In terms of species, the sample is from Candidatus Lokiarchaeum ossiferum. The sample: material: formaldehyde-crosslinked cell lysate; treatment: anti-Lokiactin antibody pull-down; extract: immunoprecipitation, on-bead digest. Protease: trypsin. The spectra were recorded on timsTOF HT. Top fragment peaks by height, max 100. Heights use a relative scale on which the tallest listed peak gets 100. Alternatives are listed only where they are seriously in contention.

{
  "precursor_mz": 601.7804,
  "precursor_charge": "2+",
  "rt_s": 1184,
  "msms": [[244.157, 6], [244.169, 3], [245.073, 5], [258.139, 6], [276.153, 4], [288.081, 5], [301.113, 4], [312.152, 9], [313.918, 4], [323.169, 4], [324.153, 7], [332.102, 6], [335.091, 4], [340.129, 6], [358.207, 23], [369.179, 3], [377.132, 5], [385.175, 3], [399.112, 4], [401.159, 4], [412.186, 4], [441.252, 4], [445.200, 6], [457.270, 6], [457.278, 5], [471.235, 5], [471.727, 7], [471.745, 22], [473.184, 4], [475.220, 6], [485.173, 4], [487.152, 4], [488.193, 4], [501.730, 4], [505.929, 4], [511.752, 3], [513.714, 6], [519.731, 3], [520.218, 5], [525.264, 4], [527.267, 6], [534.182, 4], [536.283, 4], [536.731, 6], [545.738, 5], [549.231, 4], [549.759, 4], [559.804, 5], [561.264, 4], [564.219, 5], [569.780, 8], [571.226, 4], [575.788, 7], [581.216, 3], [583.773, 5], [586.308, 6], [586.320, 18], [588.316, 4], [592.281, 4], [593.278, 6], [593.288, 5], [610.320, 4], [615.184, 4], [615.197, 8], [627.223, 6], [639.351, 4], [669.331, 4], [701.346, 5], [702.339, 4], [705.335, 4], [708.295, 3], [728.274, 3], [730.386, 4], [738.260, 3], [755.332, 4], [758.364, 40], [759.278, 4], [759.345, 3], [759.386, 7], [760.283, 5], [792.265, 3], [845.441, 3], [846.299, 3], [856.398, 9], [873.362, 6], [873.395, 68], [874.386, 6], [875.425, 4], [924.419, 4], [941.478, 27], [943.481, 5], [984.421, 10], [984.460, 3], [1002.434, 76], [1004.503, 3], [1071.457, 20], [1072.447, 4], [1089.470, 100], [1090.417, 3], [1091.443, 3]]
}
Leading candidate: ISEDGDEVNPK (prob. 0.99)
Modified residues: none
Matched intensity: 50%
Bond coverage: 9 of 10
Taxon: Candidatus Lokiarchaeum
Neutral mass: 1201.546 Da
Residues whose order the peaks leave open: P10-K11
Explained peaks: 1089.470: y10+ | 1002.434: y9+ | 873.395: y8+ | 758.364: y7+ | 358.207: y3+ | 1071.457: y10-H2O+ | 586.320: y5+ | 984.421: y9-H2O+ | 312.152: b3-H2O+ | 445.200: b4+ | 536.731: y10-NH3++ | 593.278: precursor-NH3++ | 701.346: y6+ | 288.081: internal DGD | 457.278: y4+ | 1072.447: y10-NH3+ | 501.730: y9++ | 728.274: b7-H2O+ | 244.169: y2+